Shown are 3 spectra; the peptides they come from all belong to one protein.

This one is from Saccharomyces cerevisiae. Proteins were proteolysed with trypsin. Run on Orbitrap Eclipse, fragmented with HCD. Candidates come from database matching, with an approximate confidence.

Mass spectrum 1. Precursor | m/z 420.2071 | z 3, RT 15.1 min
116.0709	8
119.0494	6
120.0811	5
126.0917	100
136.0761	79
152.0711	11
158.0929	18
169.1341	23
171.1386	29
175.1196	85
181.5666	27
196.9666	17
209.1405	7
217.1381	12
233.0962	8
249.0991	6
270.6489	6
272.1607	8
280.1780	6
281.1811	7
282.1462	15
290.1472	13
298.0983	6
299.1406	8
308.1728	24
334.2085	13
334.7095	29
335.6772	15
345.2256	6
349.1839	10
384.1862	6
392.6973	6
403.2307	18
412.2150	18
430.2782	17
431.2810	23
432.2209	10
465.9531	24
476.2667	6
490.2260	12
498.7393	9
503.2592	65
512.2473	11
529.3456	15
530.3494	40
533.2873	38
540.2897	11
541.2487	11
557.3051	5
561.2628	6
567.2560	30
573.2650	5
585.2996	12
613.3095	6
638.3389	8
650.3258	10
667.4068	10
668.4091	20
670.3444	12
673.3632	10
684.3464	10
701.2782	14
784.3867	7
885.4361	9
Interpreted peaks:
  175.1196 y1 +R
  345.2256 y2 +K[Acetyl]
  476.2667 y3 +M
  533.2873 y4 +G
  670.3444 y5 +H
  335.6772 y5(2+)
  784.3867 y6 +N
  392.6973 y6(2+)
  885.4361 y7 +T
  573.2650 y9(2+) +ME
  158.0929 y1-NH3
  384.1862 y6-NH3(2+)
  498.7393 y8-H2O(2+)
  217.1381 a2
  126.0917 immonium K(ac)-NH3
Possible identities:
1) IMETNHGMK[Acetyl]R (99%)

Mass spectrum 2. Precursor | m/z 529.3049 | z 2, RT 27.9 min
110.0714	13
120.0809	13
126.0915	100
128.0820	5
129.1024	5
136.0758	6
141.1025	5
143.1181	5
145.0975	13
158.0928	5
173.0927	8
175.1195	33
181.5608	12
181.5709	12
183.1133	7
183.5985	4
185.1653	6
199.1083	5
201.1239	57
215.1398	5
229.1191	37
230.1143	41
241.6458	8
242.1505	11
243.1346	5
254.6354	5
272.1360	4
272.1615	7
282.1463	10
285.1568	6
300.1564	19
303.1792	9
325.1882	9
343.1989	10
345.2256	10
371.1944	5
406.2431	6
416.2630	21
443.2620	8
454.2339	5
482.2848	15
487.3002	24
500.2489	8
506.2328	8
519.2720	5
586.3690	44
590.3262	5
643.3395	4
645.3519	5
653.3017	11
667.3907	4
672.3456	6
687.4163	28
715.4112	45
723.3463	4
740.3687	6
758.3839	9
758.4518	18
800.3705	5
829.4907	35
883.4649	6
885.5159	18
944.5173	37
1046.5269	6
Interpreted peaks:
  175.1195 y1 +R
  303.1792 y2 +Q
  416.2630 y3 +I
  586.3690 y4 +K[Acetyl]
  687.4163 y5 +T
  758.4518 y6 +A
  829.4907 y7 +A
  944.5173 y8 +D
  229.1191 b2 +ID
  300.1564 b3 +A
  371.1944 b4 +A
  158.0928 y1-NH3
  406.2431 y7-H2O(2+)
  282.1463 b3-H2O
  454.2339 b5-H2O
  201.1239 a2
  272.1615 a3
  343.1989 a4
  145.0975 int AT-CO
  173.0927 int AT
  242.1505 int IQ
  126.0915 immonium K(ac)-NH3
  143.1181 immonium K(ac)
Possible identities:
1) IDAATK[Acetyl]IQR (99%)

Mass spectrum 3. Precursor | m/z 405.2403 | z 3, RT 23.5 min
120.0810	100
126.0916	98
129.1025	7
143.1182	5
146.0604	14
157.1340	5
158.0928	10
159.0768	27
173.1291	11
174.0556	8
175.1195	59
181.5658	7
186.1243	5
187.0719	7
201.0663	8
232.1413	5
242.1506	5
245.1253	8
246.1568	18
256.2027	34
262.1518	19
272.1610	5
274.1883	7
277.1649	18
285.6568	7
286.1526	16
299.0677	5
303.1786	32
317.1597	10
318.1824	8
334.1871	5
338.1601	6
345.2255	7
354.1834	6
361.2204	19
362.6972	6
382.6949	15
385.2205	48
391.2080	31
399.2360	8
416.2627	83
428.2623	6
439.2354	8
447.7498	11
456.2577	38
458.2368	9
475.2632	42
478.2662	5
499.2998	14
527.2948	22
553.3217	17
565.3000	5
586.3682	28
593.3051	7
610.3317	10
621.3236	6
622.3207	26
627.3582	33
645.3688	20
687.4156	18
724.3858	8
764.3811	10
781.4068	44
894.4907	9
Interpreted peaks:
  175.1195 y1 +R
  303.1786 y2 +Q
  416.2627 y3 +I
  586.3682 y4 +K[Acetyl]
  687.4156 y5 +T
  385.2205 b3 +RID
  456.2577 b4 +A
  527.2948 b5 +A
  158.0928 y1-NH3
  286.1526 y2-NH3
  439.2354 b4-NH3
  610.3317 b6-H2O
  428.2623 a4
  499.2998 a5
  399.2360 precursor-H2O(3+)
  126.0916 immonium K(ac)-NH3
  143.1182 immonium K(ac)
Possible identities:
1) RIDAATK[Acetyl]IQR (99%)

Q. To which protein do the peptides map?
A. Myosin-5 (MYO5, Q04439).

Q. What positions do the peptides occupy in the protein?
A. IMETNHGMKR (346-355), RIDAATKIQR (736-745), IDAATKIQR (737-745).

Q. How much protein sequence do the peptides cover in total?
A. 20 of 1219 residues; coverage 2%.